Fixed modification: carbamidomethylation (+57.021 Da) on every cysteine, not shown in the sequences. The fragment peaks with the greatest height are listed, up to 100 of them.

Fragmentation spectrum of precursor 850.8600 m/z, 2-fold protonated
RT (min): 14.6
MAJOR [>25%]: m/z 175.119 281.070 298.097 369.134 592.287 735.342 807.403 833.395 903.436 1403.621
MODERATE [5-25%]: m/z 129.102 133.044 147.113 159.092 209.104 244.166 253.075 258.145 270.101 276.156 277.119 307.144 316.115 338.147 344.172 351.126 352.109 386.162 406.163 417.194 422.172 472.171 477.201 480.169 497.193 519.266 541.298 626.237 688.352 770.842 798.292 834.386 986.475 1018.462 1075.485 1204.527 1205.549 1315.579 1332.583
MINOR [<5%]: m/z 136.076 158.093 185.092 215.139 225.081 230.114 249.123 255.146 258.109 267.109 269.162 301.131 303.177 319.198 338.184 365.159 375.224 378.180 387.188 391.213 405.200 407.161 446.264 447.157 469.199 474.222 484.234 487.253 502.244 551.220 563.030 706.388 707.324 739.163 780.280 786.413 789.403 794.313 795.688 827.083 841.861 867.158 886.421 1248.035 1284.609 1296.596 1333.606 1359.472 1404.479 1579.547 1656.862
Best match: CHAQEGDPVDGTCVR [confident]
Modified residues: only the fixed ones
Formula: C66H105N23O26S2
Cleavages seen: 9 of 14
From protein: Pyrin (MEFV, O15553)
Taxon: Homo sapiens
Precursor neutral mass: 1699.705 Da
Order not shown by the fragments: P8-D10, G11-V14
Ions assigned: {"b2": 298.097, "y8": 903.436, "y5": 592.287, "b3": 369.134, "y1": 175.119, "y13": 1403.621, "y10": 1075.485, "y12": 1332.583, "y11": 1204.527, "a2": 270.101, "b4": 497.193, "b5": 626.237, "y14^2": 770.842, "y9": 1018.462, "b3-H2O": 351.126, "internal-HA": 209.104, "b4-NH3": 480.169, "a1": 133.044, "y3-NH3": 417.194, "y1-NH3": 158.093, "a4": 469.199, "precursor-H2O^2": 841.861, "internal-QE-CO": 230.114, "internal-QE": 258.109, "b7-H2O": 780.280}

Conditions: The sample under study is from Homo sapiens. Sample conditions: clinical group: histologically normal; time: adult; material: monocytes; extract: basic reversed-phase peptide fractionation; method: basic reversed-phase fractionation, LTQ Orbitrap Elite; fraction: 06. The digest was prepared with trypsin. Ion dissociation was performed by HCD.